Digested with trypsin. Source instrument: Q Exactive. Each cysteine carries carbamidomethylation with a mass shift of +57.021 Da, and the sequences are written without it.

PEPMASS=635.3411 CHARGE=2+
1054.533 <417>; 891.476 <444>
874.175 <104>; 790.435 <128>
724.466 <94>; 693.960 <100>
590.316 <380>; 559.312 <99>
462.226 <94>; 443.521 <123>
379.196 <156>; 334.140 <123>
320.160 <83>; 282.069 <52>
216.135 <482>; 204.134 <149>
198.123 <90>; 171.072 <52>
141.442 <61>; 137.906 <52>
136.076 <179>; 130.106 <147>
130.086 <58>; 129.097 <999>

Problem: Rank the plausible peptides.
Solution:
1) SKYTSIKEEGK - 0.99

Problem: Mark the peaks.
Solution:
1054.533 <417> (y9); 891.476 <444> (y8)
874.175 <104> (?); 790.435 <128> (y7)
724.466 <94> (?); 693.960 <100> (?)
590.316 <380> (y5); 559.312 <99> (?)
462.226 <94> (y4); 443.521 <123> (?)
379.196 <156> (b3); 334.140 <123> (?)
320.160 <83> (?); 282.069 <52> (?)
216.135 <482> (b2); 204.134 <149> (y2)
198.123 <90> (b2-H2O); 171.072 <52> (?)
141.442 <61> (?); 137.906 <52> (?)
136.076 <179> (imm. Y); 130.106 <147> (?)
130.086 <58> (y1-NH3); 129.097 <999> (?)

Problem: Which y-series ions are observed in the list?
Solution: y2, y4, y5, y7, y8 and y9.

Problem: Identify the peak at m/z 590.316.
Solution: The peak at m/z 590.316 is y5: the last 5 residues (KEEGK), charge 1+.